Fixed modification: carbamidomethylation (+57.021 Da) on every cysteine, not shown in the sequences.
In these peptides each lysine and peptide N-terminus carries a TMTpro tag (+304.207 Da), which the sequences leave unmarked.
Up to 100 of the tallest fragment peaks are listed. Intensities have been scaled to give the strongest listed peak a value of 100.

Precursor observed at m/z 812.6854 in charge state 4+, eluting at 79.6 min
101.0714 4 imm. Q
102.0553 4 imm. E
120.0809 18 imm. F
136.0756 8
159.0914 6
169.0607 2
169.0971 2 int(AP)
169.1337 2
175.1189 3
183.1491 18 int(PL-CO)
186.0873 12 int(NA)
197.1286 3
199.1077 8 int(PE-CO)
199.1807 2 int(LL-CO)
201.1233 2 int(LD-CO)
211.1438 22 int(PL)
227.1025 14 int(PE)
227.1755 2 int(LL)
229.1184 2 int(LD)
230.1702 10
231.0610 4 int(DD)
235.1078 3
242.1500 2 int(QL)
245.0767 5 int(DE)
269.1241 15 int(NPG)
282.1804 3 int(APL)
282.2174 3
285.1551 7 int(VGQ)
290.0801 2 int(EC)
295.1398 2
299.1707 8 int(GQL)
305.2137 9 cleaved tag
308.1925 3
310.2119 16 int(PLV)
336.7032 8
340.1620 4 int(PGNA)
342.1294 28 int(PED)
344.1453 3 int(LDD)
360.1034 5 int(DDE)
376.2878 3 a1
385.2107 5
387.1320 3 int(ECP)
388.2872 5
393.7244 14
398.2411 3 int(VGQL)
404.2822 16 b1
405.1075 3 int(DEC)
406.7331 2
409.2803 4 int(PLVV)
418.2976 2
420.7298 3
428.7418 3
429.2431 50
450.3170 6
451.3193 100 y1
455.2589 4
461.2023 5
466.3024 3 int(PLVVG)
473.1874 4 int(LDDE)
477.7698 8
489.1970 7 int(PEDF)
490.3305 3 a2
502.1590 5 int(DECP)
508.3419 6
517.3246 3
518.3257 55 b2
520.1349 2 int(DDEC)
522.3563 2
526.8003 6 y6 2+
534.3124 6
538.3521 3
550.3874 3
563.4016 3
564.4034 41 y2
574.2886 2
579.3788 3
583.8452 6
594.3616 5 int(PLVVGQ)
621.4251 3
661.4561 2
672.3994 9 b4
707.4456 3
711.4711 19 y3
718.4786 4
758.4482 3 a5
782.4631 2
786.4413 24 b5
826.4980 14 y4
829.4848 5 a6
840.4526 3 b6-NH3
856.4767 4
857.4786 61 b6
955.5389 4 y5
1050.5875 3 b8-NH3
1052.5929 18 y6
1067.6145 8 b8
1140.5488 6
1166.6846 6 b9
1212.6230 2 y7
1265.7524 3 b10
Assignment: VNPGNAPLVVGQLLDDECPEDFIK
Estimated confidence: very strong, 99%
Close rivals: n/a
PTMs: only the fixed ones; Theoretical neutral mass: 3246.7092 Da; Share of listed intensity explained: 75%; Cleavages seen: 15 of 23; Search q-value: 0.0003; Residues the ladder does not order: P3-G4, P7-L8, G11-E17

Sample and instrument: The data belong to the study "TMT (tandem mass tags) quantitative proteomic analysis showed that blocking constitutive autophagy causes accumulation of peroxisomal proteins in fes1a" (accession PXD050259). Source species: Arabidopsis thaliana. Recorded for this sample: material: seedlings; medium: MS solid medium. Digestion: trypsin. The measurements used Q Exactive HF as the mass spectrometer and HCD for fragmentation.